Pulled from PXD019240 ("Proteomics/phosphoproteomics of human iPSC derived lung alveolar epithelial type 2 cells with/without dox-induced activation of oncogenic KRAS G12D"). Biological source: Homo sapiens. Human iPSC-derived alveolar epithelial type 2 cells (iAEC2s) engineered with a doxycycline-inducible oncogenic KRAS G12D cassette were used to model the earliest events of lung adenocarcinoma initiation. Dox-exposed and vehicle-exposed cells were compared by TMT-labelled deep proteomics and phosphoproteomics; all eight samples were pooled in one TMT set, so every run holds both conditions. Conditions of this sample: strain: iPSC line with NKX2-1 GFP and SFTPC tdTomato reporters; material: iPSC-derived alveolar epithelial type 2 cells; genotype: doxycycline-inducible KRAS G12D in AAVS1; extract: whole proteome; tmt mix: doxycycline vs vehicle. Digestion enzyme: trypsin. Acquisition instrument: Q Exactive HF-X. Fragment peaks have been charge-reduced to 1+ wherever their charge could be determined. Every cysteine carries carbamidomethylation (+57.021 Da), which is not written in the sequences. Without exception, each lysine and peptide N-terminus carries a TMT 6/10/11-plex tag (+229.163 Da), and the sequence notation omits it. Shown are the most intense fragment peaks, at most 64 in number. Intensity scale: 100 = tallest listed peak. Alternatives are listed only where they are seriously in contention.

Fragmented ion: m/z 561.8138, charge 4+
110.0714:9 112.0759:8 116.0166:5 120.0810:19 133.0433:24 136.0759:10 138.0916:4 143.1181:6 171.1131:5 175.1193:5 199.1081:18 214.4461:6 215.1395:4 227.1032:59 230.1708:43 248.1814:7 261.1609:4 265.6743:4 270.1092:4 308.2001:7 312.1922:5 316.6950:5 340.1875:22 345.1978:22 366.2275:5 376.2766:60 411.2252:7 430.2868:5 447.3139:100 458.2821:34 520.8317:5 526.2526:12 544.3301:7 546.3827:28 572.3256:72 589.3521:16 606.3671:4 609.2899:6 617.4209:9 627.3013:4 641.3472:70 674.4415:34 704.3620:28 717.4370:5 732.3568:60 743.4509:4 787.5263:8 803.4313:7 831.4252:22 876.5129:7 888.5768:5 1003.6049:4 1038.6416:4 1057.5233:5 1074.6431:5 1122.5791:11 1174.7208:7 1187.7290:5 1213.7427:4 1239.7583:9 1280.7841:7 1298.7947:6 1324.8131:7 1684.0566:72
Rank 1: DLNCVPEIADTLGAVAK, very high, 99%
Modifications: only the fixed ones
Monoisotopic mass: 2243.2237 Da
Precursor error: +1.1 ppm
Bonds covered: 15 of 16
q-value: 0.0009
Protein's organism: Homo sapiens
Identified fragments:
110.0714 9 unassigned
112.0759 8 unassigned
116.0166 5 unassigned
120.0810 19 unassigned
133.0433 24 imm C(cam)
136.0759 10 unassigned
138.0916 4 unassigned
143.1181 6 int. LG-CO
171.1131 5 int. LG
175.1193 5 unassigned
199.1081 18 int. PE-CO
214.4461 6 unassigned
215.1395 4 int. TL
227.1032 59 int. PE
230.1708 43 cleaved tag
248.1814 7 unassigned
261.1609 4 unassigned
265.6743 4 unassigned
270.1092 4 unassigned
308.2001 7 unassigned
312.1922 5 unassigned
316.6950 5 unassigned
340.1875 22 int. PEI
345.1978 22 b1+
366.2275 5 unassigned
376.2766 60 y1+
411.2252 7 int. PEIA
430.2868 5 a2+
447.3139 100 y2+
458.2821 34 b2+
520.8317 5 unassigned
526.2526 12 int. PEIAD
544.3301 7 a3+
546.3827 28 y3+
572.3256 72 b3+
589.3521 16 unassigned
606.3671 4 unassigned
609.2899 6 unassigned
617.4209 9 y4+
627.3013 4 int. PEIADT
641.3472 70 unassigned
674.4415 34 y5+
704.3620 28 a4+
717.4370 5 unassigned
732.3568 60 b4+
743.4509 4 unassigned
787.5263 8 y6+
803.4313 7 a5+
831.4252 22 b5+
876.5129 7 unassigned
888.5768 5 y7+
1003.6049 4 y8+
1038.6416 4 unassigned
1057.5233 5 b7+
1074.6431 5 y9+
1122.5791 11 unassigned
1174.7208 7 unassigned
1187.7290 5 y10+
1213.7427 4 unassigned
1239.7583 9 unassigned
1280.7841 7 unassigned
1298.7947 6 unassigned
1324.8131 7 unassigned
1684.0566 72 unassigned